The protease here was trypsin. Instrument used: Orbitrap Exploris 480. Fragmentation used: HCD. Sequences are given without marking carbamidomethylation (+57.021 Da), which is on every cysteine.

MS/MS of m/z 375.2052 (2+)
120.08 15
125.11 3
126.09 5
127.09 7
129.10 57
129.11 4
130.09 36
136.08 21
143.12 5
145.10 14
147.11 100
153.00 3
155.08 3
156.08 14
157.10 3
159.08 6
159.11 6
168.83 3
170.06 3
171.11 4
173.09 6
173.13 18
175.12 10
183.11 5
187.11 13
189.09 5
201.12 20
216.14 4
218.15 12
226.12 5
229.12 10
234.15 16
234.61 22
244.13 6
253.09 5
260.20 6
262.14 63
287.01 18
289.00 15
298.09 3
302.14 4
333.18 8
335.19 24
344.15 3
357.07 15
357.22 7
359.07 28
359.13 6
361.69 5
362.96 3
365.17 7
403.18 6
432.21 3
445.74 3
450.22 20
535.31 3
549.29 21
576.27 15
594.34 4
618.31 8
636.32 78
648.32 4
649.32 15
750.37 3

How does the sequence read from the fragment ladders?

In neutral form, the 2+ precursor at m/z 375.2052 has a mass of 748.396 Da.

y ladder, starting at 19.018 for water plus a proton, read from the C-terminus:
y1 147.11: +128.09 = K
y2 234.15: +87.04 = S
y3 335.19: +101.04 = T
y4 450.22: +115.03 = D
y5 549.29: +99.07 = V
y6 636.32: +87.03 = S
Step from the last y ion to MH+: 113.08 = L/I

The matched peptide is ISVDTSK, calculated mass 748.397 Da. These steps cannot tell L from I.

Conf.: confident
Annotated peaks: 147.11 [y1] | 234.15 [y2] | 335.19 [y3] | 450.22 [y4] | 549.29 [y5] | 636.32 [y6] | 201.12 [b2] | 129.10 [y1-H2O] | 130.09 [y1-NH3] | 216.14 [y2-H2O] | 432.21 [y4-H2O] | 618.31 [y6-H2O] | 183.11 [b2-H2O] | 173.13 [a2] | 159.11 [int(SV-CO)] | 187.11 [int(SV)] | 189.09 [int(TS)] | 302.14 [int(SVD)] | 403.18 [int(SVDT)]